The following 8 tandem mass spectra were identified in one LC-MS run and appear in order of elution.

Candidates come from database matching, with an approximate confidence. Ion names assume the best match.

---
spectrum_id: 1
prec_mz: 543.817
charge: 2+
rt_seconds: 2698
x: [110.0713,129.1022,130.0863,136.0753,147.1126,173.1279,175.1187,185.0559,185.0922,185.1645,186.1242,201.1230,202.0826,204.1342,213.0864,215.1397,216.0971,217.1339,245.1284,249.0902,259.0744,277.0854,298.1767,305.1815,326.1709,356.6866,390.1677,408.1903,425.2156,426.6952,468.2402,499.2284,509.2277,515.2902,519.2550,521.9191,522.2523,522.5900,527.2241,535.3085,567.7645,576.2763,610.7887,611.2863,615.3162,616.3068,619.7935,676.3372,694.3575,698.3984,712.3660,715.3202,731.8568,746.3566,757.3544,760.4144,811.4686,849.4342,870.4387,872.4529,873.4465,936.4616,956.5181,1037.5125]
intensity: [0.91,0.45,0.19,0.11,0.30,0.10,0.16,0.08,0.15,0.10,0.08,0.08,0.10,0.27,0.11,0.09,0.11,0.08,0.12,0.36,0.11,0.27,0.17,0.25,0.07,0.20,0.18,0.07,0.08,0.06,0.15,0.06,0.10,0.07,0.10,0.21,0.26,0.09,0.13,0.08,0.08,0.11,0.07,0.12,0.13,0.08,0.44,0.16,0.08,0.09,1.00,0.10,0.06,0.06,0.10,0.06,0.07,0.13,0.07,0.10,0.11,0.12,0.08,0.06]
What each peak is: {"y1": 175.1187, "y6": 760.4144, "b7": 811.4686, "y8-NH3": 956.5181, "prec-NH3 2+": 535.3085}
Top candidate: IGRIEELTR, 90%
Mods: none
Formula: C46H83N15O15
Explained intensity: 4%
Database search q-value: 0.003
Probably co-isolated: M(ox)EISNTSHPFYTGK (3+, m/z 543.25): y1 147.1126, y2 204.1342, b2 277.0854, y3 305.1815, b3 390.1677, y5 615.3162, y6 712.3660, y8 936.4616

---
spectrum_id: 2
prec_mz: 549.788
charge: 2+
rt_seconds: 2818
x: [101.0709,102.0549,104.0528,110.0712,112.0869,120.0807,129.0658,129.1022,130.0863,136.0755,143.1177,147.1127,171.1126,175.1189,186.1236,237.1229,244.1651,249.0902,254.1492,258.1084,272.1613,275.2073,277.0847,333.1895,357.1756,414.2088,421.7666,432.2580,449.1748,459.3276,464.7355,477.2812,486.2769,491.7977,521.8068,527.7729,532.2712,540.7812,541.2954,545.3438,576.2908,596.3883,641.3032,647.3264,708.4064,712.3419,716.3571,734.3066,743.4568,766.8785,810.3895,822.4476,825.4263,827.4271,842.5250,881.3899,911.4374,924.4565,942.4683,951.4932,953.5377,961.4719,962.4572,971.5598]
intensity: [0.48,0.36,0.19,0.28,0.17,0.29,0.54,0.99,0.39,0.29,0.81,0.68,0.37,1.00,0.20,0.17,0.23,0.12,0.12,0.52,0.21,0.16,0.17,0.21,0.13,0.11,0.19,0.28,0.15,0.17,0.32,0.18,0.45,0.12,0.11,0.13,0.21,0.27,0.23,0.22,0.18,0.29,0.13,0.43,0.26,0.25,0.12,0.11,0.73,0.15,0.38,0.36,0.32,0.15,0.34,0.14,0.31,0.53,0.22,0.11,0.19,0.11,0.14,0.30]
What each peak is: {"y1": 175.1189, "y6 2+": 414.2088, "y7 2+": 464.7355, "b2": 171.1126, "b3": 272.1613, "b8": 924.4565, "y4-NH3": 576.2908, "y5-NH3": 647.3264, "y6-NH3": 810.3895, "y7-NH3": 911.4374, "b3-H2O": 254.1492, "a2": 143.1177, "a3": 244.1651, "prec-H2O 2+": 540.7812, "imm. R-NH3": 112.0869, "imm. F": 120.0807, "imm. Y": 136.0755}
Top candidate: GLTYAFRDR, 90%
Mods: none
Formula: C49H75N15O14
Explained intensity: 33%
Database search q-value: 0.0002

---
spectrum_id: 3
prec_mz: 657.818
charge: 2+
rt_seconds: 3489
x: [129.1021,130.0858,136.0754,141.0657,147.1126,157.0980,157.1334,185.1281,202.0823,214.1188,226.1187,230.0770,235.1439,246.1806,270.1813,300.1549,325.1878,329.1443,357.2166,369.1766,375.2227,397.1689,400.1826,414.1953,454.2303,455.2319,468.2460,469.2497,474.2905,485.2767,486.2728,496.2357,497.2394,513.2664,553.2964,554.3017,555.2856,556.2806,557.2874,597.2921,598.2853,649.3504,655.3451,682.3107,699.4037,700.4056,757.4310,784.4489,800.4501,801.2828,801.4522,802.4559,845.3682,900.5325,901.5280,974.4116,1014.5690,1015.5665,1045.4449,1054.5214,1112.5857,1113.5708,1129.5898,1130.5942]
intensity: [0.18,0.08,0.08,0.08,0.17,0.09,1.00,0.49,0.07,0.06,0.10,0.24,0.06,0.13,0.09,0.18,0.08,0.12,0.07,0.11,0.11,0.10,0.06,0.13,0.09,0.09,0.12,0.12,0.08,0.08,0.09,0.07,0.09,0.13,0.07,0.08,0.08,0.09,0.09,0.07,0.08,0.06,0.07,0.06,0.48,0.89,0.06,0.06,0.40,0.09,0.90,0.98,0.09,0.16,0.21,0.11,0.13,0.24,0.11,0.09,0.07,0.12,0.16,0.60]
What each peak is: {"y1": 147.1126, "y6": 682.3107, "y7": 845.3682, "y8": 974.4116, "y9": 1045.4449, "b2": 157.0980, "b3": 270.1813, "y1-NH3": 130.0858, "a2": 129.1021, "imm. Y": 136.0754}
Top candidate: GVLAEYTSTDMK, 90%
Mods: none
Formula: C56H91N13O21S
Explained intensity: 9%
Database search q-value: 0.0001
Probably co-isolated: ALDNVTPQVEVK (2+, m/z 656.86): b2 185.1281, y2 246.1806, b3 300.1549, y3 375.2227, b4 414.1953, y4 474.2905, b5 513.2664, y6 699.4037, y7 800.4501

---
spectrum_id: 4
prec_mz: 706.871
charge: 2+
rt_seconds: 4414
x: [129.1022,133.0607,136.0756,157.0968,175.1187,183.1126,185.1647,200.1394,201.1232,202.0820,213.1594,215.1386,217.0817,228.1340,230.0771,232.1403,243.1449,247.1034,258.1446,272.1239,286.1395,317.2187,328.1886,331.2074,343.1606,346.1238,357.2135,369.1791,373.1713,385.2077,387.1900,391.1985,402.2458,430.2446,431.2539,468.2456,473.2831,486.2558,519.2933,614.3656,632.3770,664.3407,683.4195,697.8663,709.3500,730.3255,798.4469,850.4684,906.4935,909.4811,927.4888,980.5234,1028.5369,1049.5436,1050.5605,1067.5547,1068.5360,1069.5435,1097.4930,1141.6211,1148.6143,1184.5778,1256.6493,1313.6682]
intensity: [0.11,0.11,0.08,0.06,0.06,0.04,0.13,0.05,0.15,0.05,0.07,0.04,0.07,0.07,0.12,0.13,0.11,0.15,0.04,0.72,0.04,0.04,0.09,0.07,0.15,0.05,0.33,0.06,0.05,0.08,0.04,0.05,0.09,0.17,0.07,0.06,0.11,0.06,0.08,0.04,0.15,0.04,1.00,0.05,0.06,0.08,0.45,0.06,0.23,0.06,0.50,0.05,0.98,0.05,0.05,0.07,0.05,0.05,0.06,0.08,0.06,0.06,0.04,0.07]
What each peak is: {"y1": 175.1187, "y2": 232.1403, "y3": 331.2074, "y4": 402.2458, "y5": 473.2831, "y7": 683.4195, "y8": 798.4469, "y9": 927.4888, "y10": 1028.5369, "y11": 1141.6211, "y12": 1256.6493, "y13": 1313.6682, "b2": 157.0968, "b3": 272.1239, "b4": 385.2077, "b5": 486.2558, "b7": 730.3255, "y9-H2O": 909.4811, "b5-H2O": 468.2456, "a2": 129.1022, "a4": 357.2135, "prec-H2O 2+": 697.8663, "internal IT": 215.1386, "internal AVG": 228.1340, "internal GDI": 286.1395, "internal TED": 346.1238, "internal GDIT": 387.1900}
Top candidate: VGDITEDPIAAVGR, 99%
Mods: none
Formula: C60H101N17O22
Explained intensity: 64%
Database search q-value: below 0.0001

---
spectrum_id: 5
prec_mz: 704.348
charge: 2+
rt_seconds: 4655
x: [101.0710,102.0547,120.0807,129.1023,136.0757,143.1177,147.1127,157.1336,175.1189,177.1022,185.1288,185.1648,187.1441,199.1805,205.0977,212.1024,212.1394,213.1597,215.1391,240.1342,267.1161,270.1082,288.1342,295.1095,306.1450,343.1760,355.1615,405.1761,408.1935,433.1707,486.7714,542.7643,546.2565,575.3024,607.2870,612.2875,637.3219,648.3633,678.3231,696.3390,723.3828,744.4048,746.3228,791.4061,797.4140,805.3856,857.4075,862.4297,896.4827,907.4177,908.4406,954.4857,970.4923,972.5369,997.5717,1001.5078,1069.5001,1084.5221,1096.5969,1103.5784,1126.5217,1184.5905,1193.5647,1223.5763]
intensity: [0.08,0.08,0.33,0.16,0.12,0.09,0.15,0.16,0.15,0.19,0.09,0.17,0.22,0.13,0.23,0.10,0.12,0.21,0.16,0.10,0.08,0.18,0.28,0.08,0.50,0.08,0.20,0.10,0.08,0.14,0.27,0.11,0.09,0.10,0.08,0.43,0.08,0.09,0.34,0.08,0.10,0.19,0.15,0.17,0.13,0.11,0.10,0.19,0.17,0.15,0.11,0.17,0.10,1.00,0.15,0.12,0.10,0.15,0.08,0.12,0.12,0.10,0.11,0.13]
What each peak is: {"y1": 175.1189, "y5": 607.2870, "y6": 678.3231, "y7": 791.4061, "y9": 1069.5001, "y10": 1126.5217, "y11": 1223.5763, "y11 2+": 612.2875, "b2": 185.1288, "a2": 157.1336, "imm. E": 102.0547, "imm. Y": 136.0757}
Top candidate: ALPGDYIATMEAR, 99%
Mods: none
Formula: C61H98N16O20S
Explained intensity: 19%
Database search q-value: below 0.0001

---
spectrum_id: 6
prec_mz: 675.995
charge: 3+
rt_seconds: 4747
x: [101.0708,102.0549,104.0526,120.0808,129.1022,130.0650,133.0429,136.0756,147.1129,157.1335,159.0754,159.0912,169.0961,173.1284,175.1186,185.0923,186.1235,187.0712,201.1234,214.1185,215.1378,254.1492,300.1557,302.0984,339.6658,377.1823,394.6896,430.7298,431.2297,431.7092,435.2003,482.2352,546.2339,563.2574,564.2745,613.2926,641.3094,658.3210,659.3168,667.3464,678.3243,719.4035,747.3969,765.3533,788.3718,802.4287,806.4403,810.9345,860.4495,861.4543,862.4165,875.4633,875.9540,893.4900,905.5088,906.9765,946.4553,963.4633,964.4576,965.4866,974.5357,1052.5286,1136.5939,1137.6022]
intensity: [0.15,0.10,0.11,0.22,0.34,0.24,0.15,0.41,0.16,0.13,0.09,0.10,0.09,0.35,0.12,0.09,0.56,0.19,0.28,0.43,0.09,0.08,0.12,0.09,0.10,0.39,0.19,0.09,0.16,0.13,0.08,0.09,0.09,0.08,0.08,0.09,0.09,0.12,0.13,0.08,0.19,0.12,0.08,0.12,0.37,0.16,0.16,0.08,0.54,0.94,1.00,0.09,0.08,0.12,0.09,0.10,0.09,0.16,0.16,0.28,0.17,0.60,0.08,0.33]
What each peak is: {"y1": 175.1186, "y6": 678.3243, "y6 2+": 339.6658, "y8": 862.4165, "y8 2+": 431.7092, "y9": 963.4633, "y9 2+": 482.2352, "b2": 201.1234, "b7": 765.3533, "b9": 964.4576, "y5-H2O": 563.2574, "b9-H2O": 946.4553, "a2": 173.1284, "internal QTF": 377.1823, "imm. Q": 101.0708, "imm. M": 104.0526, "imm. F": 120.0808}
Top candidate: SIMQTFGAQVTPSPSMSTR, 90%
Mods: none
Formula: C85H140N24O29S2
Explained intensity: 29%
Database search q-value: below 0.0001

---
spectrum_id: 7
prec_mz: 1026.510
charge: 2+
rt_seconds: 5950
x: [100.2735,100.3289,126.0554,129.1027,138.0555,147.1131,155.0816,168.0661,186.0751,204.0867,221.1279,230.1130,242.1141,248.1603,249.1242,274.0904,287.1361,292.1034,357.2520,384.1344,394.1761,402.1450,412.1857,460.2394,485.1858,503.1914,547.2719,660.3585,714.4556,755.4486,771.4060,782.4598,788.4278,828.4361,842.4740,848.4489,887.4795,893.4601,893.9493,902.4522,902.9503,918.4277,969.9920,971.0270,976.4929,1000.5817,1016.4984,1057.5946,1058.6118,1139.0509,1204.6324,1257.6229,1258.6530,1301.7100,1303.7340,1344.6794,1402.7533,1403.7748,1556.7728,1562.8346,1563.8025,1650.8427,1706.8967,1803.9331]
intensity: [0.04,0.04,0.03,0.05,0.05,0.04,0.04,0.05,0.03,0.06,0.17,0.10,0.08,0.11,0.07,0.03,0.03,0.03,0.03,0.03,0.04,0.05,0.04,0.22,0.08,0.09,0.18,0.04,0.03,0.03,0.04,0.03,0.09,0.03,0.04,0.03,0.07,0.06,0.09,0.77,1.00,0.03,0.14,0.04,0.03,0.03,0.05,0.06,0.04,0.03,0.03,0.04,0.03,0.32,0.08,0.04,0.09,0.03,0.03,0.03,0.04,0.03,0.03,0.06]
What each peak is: {"y1": 147.1131, "y2": 248.1603, "y4": 460.2394, "y5": 547.2719, "y6": 660.3585, "y8": 887.4795, "y9": 1000.5817, "y10": 1057.5946, "y12": 1301.7100, "y13": 1402.7533, "y17 2+": 902.4522, "b2": 249.1242, "y1-H2O": 129.1027, "y17-NH3 2+": 893.9493, "a2": 221.1279, "internal PG": 155.0816, "internal PGS": 242.1141, "internal PGSC(cam)": 402.1450, "internal PGSC(cam)T": 503.1914, "y17 2+ 13C": 902.9503}
Top candidate: TFPGSC(cam)TPFGLVQLSPDTK, 99%
Mods: carbamidomethylation on C6
Formula: C92H142N22O29S
Explained intensity: 65%
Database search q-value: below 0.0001

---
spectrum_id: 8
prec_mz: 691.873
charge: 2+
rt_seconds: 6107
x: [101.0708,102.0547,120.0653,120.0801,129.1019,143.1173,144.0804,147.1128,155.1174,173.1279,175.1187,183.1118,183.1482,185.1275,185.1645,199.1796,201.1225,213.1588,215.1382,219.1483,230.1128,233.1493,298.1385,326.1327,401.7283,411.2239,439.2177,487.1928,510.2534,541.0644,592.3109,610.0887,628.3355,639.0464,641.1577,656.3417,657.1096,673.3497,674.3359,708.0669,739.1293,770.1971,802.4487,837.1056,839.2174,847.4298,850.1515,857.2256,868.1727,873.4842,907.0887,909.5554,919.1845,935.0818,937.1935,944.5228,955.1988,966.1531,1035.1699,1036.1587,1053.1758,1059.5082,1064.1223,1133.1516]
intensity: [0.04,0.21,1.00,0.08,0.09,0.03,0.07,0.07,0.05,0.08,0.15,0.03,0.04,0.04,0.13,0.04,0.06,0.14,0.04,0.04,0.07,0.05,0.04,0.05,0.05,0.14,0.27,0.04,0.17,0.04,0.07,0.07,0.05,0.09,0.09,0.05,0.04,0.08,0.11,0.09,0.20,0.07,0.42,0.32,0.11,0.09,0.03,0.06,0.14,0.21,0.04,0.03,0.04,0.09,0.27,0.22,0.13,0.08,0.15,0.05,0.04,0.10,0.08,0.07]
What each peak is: {"y1": 147.1128, "y5": 592.3109, "y7": 802.4487, "y7 2+": 401.7283, "y8": 873.4842, "y9": 944.5228, "b3": 326.1327, "b4": 439.2177, "b5": 510.2534, "y1-H2O": 129.1019, "a3": 298.1385, "a4": 411.2239, "internal PISQMV": 656.3417, "imm. Q": 101.0708}
Top candidate: (pyro)-QDVIAAPISQMVK, 99%
Mods: cyclisation to pyroglutamate on the N-terminus
Formula: C61H103N15O19S
Explained intensity: 26%
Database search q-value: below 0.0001

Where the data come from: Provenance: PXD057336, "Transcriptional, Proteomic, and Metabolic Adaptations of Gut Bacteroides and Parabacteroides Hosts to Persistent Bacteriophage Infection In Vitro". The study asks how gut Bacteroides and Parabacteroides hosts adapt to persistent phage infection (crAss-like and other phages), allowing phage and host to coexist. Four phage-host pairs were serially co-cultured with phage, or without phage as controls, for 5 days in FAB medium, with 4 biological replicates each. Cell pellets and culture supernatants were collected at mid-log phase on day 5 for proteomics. The peptides result from digestion with trypsin. Mass spectrometer Orbitrap Exploris 480, fragmentation HCD.